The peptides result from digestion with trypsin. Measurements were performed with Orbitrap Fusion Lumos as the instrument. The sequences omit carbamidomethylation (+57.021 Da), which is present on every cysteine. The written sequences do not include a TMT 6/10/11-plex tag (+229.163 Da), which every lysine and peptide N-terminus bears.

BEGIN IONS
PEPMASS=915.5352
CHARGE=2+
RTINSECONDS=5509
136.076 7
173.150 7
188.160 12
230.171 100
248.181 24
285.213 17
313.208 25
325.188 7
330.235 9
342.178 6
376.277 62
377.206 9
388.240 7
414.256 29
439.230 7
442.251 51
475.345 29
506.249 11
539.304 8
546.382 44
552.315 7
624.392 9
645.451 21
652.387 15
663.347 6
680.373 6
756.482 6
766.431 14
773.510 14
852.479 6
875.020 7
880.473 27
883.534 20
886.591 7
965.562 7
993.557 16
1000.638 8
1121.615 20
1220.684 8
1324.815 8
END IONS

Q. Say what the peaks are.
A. 376.277 = y(1) +K | 475.345 = y(2) +V | 546.382 = y(3) +A | 645.451 = y(4) +V | 773.510 = y(5) +Q | 886.591 = y(6) +L | 1000.638 = y(7) +N | 1324.815 = y(10) +PLN | 377.206 = b(1) +M[+15.9949] | 506.249 = b(2) +E | 756.482 = y(5)-NH3 | 442.251 = b(2)-CH4SO | 539.304 = b(3)-CH4SO | 652.387 = b(4)-CH4SO | 766.431 = b(5)-CH4SO | 880.473 = b(6)-CH4SO | 993.557 = b(7)-CH4SO | 1121.615 = b(8)-CH4SO | 1220.684 = b(9)-CH4SO | 883.534 = p-CH4SO++ | 325.188 = PLN internal | 342.178 = LNN internal | 439.230 = PLNN internal | 552.315 = PLNNL internal | 680.373 = PLNNLQ internal | 230.171 = intact tag

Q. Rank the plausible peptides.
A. M[+15.9949]EPLNNLQVAVK
How sure: 99%

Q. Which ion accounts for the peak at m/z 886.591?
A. m/z 886.591 is labelled y(6), which refers to the last 6 residues (LQVAVK), charge 1+.

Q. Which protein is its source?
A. AP-1 complex subunit beta-1 (Ap1b1, O35643), residues 803 to 814 (other genes whose proteins hold it: 1).

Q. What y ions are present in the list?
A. y1, y2, y3, y4, y5, y6, y7 and y10.

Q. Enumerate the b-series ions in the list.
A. b1 and b2.